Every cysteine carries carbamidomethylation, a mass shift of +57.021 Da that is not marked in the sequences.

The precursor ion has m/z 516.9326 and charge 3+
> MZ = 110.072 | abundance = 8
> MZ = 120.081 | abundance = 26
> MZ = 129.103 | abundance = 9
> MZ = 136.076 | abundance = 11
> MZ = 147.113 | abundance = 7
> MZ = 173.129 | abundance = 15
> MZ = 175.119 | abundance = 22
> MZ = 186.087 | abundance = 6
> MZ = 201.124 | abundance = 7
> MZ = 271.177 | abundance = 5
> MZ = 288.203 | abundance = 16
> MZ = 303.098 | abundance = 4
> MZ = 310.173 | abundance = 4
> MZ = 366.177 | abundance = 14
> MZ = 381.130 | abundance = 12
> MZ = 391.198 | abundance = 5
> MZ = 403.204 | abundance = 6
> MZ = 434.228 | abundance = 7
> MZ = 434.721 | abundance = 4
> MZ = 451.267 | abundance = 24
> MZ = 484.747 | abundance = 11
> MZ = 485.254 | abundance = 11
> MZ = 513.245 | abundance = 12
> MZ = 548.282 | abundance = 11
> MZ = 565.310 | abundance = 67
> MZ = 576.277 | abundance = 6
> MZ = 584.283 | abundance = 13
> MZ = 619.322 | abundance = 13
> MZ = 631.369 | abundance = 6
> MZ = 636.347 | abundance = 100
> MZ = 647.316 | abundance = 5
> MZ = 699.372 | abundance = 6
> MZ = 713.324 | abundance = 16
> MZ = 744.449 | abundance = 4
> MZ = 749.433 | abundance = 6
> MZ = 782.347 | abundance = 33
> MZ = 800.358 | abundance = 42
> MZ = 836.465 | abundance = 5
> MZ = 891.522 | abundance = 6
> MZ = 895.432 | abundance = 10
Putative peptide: LDHFAESIANYLR
Assignment confidence: confident, 99%
Theoretical neutral mass: 1547.7732 Da | Precursor mass error: +1.8 ppm | Cleavages seen: 10 of 12 | Neutral mass: 1547.776 Da | Cleavage: one end was not made by the enzyme | Stretches of unproven order: L1-H3
Peak assignments:
imm H	110.072
imm F	120.081
imm Y	136.076
y1	175.119
int AN	186.087
a2	201.124
y2-NH3	271.177
y2	288.203
b3	366.177
int NYL	391.198
y3	451.267
a4	485.254
b4	513.245
y4-NH3	548.282
y4	565.310
b5	584.283
y5-NH3	619.322
y5	636.347
b6	713.324
y6	749.433
b7-H2O	782.347
b7	800.358
y7	836.465
b8-H2O	895.432

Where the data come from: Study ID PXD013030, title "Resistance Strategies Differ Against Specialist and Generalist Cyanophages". Conditions of this sample: organism: Synechococcus; treatment: cyanophage infection. Proteins were subjected to digestion with trypsin. The fragmentation method was HCD, and the measurements were made on Q Exactive.